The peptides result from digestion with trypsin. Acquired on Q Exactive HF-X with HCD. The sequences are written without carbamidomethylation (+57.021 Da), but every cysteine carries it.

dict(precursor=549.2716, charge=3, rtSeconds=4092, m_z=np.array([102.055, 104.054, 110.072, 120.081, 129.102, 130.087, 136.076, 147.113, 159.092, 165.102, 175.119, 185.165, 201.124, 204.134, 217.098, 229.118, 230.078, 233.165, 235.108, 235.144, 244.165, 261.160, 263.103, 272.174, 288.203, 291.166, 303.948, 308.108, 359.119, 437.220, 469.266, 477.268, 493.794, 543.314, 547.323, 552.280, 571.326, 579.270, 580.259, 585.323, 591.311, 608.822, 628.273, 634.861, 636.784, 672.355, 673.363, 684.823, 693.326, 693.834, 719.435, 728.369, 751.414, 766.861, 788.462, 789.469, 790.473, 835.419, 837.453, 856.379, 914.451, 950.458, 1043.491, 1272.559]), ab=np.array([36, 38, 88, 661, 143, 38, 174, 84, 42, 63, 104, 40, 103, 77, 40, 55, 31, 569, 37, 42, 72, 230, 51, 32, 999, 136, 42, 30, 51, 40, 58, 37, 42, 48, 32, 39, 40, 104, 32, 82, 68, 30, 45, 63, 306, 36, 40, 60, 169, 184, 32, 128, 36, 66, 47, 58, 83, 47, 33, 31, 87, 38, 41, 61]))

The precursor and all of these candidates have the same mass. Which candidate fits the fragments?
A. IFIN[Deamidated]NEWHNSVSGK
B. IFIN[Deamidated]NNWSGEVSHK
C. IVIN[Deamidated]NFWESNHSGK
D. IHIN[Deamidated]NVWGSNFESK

A fits best. Matched b and y fragment ions: 14 for A, 8 for B, 4 for C and 2 for D.

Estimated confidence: 95%
Other candidates: IFINN[Deamidated]EWHNSVSGK [5%]
Explained peaks for the leading candidate: y(1) (147.113) | y(2) (204.134) | y(3) (291.166) | y(5) (477.268) | y(6) (591.311) | y(7) (728.369) | y(8) (914.451) | y(9) (1043.491) | y(10) 2+ (579.270) | y(11) (1272.559) | y(11) 2+ (636.784) | y(12) 2+ (693.326) | y(13) 2+ (766.861) | b(2) (261.160) | y(1)-H2O (129.102) | y(1)-NH3 (130.087) | y(11)-NH3 2+ (628.273) | a(2) (233.165) | IN[Deamidated]-CO internal (201.124) | IN[Deamidated] internal (229.118) | N[Deamidated]N internal (230.078) | N[Deamidated]NE internal (359.119) | imm(E) (102.055) | imm(H) (110.072) | imm(F) (120.081) | imm(W) (159.092) | y(12) 2+ M+1 (693.834)